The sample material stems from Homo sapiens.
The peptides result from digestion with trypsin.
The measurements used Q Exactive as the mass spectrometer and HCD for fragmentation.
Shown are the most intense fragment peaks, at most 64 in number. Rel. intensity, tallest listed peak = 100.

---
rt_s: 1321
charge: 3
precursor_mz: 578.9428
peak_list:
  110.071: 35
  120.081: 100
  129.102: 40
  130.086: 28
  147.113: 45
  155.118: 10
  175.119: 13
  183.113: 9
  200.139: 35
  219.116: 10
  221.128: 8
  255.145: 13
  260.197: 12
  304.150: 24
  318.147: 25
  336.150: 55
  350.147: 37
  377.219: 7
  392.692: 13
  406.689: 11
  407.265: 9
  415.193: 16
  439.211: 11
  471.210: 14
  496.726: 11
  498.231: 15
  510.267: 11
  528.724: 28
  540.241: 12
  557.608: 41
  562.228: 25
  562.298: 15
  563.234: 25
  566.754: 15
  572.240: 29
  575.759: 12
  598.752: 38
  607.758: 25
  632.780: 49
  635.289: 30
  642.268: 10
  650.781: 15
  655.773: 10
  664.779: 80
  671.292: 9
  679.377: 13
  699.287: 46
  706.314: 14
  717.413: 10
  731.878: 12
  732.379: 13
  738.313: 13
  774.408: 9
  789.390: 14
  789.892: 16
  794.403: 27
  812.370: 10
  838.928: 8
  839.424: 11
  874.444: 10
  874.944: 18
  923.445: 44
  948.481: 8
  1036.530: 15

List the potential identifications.
REEM[Oxidation]HLEDSANFIK 0.99

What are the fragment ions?
110.071 (imm H); 120.081 (imm F); 129.102 (y1-H2O); 130.086 (y1-NH3); 147.113 (y1); 260.197 (y2); 350.147 (b5^2); 406.689 (b6^2); 407.265 (y3); 415.193 (b3); 471.210 (b7^2); 498.231 (b4-CH4SO); 528.724 (b8^2); 557.608 (p-CH4SO^3); 562.228 (b4); 563.234 (b9-H2O^2); 572.240 (b9^2); 598.752 (b10-H2O^2); 607.758 (b10^2); 635.289 (b5-CH4SO); 655.773 (b11-H2O^2); 664.779 (b11^2); 671.292 (a5); 679.377 (y6); 699.287 (b5); 738.313 (b12^2); 794.403 (y7); 812.370 (b6); 923.445 (y8); 1036.530 (y9)

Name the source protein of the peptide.
Sarcoplasmic/endoplasmic reticulum calcium ATPase 2 (ATP2A2, P16615), residues 572 to 585.